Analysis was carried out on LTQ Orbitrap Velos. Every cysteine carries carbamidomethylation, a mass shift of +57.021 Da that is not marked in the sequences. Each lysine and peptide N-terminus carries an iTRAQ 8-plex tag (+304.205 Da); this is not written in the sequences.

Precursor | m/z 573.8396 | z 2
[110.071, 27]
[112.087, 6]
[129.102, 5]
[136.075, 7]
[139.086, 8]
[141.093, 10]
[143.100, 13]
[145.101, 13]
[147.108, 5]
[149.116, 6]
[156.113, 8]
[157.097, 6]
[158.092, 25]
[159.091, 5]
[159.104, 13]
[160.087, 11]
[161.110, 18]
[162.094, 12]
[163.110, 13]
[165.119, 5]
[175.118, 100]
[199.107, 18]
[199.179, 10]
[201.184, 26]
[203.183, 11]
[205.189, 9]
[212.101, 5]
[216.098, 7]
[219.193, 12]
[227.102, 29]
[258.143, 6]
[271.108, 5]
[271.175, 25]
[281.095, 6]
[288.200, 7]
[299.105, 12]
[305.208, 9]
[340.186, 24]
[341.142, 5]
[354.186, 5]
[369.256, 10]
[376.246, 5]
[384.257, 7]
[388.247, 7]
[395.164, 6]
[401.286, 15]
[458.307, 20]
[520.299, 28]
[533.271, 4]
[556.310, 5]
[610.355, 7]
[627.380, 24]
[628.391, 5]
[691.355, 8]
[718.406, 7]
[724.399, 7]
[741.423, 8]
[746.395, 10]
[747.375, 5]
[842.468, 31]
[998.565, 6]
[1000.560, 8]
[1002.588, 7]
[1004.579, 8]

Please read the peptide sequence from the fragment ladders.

Precursor: m/z 573.8396; charge: 2+; neutral mass: 1145.665 Da.

y series, C-terminal end first, starting from the mass of water plus a proton (19.018):
y1 175.118: +156.100 = R
y2 288.200: +113.082 = L/I
y3 401.286: +113.086 = L/I
y5 627.380: +226.094 = a mass that would fit E + P
y6 741.423: +114.043 = N
From the last y ion to the whole peptide (MH+): 405.25 = T with the terminal +304.21

b series, N-terminal residue first, counted from a proton (1.007):
b2 520.299: +519.292 = a mass that would fit N + T, or Q + S, after taking off the terminal +304.21
b4 746.395: +226.096 = a mass that would fit E + P
Last b ion to MH+ minus water: 382.27 = an unread stretch

Result: TN[226.096 Da]LLR, incomplete where a mass is shown. Read L as L or I.

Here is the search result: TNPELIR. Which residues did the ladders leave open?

Gap 226.096 -> PE (226.095)
Calculated mass 1145.671 Da; observed 1145.665 Da.

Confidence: 99%
Assignments: 112.087 is immonium R-NH3, 158.092 is y1-NH3, 175.118 is y1, 271.175 is y2-NH3, 288.200 is y2, 305.208 is cleaved tag, 340.186 is internal PEL, 341.142 is internal NPE, 384.257 is y3-NH3, 401.286 is y3, 520.299 is b2, 610.355 is y5-NH3, 627.380 is y5, 628.391 is y5+i, 718.406 is a4, 724.399 is y6-NH3, 741.423 is y6, 746.395 is b4